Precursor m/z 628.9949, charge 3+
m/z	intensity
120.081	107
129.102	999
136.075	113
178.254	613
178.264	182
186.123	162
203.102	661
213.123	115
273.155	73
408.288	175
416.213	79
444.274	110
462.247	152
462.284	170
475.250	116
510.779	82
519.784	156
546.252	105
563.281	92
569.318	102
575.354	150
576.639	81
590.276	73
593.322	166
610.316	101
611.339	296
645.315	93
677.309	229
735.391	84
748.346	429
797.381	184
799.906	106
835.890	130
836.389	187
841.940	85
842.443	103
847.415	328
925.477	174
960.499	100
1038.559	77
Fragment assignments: 203.10 = y2 +PS; 475.25 = y5 +SGK; 590.28 = y6 +D; 677.31 = y7 +S; 748.35 = y8 +A; 847.42 = y9 +V; 960.50 = y10 +I; 735.39 = y14^2; 799.91 = y15^2 +E; 416.21 = b4; 563.28 = b5 +F; 797.38 = b7 +SF; 925.48 = b8 +K; 1038.56 = b9 +I; 519.78 = b9^2; 569.32 = b10^2 +V; 841.94 = b16^2; 546.25 = b5-17; 510.78 = b9-18^2; 186.12 = internal GK; 273.16 = internal SGK; 120.08 = immonium F; 842.44 = b16^2 isotope
ID: GTKEFSFKIVASDSGKPS
Probability: 0.99
PTMs: none; Calculated monoisotopic mass: 1883.9629 Da; Mass error: -0.0 ppm; Explained intensity: 49%; Cleavages seen: 11 of 17; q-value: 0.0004; Protein match: Protocadherin-9 (PCDH9, Q9HC56); Position in protein: 431-448; Precursor neutral mass: 1883.963 Da; Residues the ladder does not order: G1-K3, S6-F7, S14-K16, P17-S18

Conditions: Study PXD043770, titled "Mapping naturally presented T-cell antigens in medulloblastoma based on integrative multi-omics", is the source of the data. Sample origin: Homo sapiens. Sample conditions: material: brain tumor tissue; clinical group: medulloblastoma; extract: HLA class II immunoprecipitation (Tü39 and L243). These are peptides measured without any protease digest. These are HCD spectra acquired on Orbitrap Fusion Lumos.